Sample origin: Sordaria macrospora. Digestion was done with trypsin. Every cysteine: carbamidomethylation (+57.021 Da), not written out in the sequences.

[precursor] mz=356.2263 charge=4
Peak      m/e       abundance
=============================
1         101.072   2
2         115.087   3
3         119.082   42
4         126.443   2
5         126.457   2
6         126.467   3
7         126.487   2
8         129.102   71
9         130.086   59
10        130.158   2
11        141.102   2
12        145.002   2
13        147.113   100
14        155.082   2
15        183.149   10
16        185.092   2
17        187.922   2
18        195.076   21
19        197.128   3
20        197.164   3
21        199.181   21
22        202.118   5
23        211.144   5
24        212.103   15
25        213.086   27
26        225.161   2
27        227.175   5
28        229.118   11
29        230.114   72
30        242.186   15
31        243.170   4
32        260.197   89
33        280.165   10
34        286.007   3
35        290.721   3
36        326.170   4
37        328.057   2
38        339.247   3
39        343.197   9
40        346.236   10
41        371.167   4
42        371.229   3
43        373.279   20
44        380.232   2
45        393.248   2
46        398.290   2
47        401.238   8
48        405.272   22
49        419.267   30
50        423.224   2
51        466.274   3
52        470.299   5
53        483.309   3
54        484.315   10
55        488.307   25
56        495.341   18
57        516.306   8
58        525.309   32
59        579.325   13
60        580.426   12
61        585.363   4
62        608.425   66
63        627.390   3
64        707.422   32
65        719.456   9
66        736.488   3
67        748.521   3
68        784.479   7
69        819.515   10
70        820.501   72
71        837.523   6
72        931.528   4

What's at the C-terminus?
Lysine, written K.

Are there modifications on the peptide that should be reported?
No, none.

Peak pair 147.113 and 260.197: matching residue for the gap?
Delta = 113.084; match: leucine or isoleucine (L/I) (residue mass 113.084).

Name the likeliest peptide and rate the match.
1. TQLKRPLPDILK (confidence 99%)

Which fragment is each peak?
147.11: y1; 260.20: y2; 820.50: b7-NH3; 230.11: b2; 129.10: y1-H2O; 130.09: y1-NH3; 707.42: b6-NH3; 525.31: b9(2+); 419.27: b7(2+); 213.09: b2-NH3; 488.31: y4; 199.18: int IL-CO; 373.28: y3; 495.34: int LKRP; 212.10: b2-H2O; 242.19: y2-H2O; 229.12: int DI; 819.52: b7-H2O; 183.15: int PL-CO; 343.20: b3; 516.31: b9-H2O(2+); 837.52: b7; 470.30: y4-H2O; 227.18: int IL; 211.14: int PL; 202.12: a2; 585.36: y5; 243.17: y2-NH3; 326.17: b3-NH3; 627.39: b5; 398.29: int LKR; 423.22: int PLPD; 101.07: immonium Q